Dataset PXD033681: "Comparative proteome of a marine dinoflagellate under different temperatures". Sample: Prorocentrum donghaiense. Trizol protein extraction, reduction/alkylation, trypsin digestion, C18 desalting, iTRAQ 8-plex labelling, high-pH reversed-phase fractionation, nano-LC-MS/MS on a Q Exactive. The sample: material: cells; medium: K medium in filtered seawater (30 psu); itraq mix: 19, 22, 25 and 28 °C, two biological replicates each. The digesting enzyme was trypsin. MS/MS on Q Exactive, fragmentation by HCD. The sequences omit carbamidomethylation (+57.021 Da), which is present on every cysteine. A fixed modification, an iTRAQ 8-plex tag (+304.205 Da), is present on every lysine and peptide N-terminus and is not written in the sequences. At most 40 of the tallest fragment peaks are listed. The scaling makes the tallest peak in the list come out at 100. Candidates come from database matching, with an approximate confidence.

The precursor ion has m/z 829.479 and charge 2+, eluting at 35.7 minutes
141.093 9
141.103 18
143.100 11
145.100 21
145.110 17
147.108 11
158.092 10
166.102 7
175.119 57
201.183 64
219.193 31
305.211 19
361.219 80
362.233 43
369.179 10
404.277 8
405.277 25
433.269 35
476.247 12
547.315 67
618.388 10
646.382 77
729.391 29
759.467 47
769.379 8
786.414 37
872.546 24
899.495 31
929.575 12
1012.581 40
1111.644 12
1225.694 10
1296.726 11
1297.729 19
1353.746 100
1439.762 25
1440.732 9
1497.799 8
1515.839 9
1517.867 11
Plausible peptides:
- GANVILGPGVDVSR: 99%
Modifications: only the fixed ones
Chemical formula: C65[13C]7H124N21[15N]O22
Matched intensity: 67%
Cleavages seen: 10 of 13
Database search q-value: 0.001
Protein: beta-glucosidase (PCOR1329_LOCUS25956, A0ABN9S2K6)
Residues: 18-31
Precursor neutral mass: 1656.943 Da
Stretches of unproven order: P8-V10, V12-S13
Peak assignments: 175.119 y1, 361.219 y3, 476.247 y4, 729.391 y7, 786.414 y8, 899.495 y9, 1012.581 y10, 1111.644 y11, 1225.694 y12, 1296.726 y13, 362.233 b1, 433.269 b2, 547.315 b3, 646.382 b4, 759.467 b5, 872.546 b6, 929.575 b7, 1297.729 b11, 158.092 y1-NH3, 769.379 y8-NH3, 405.277 a2, 618.388 a4, 369.179 internal PGVD, 305.211 whole tag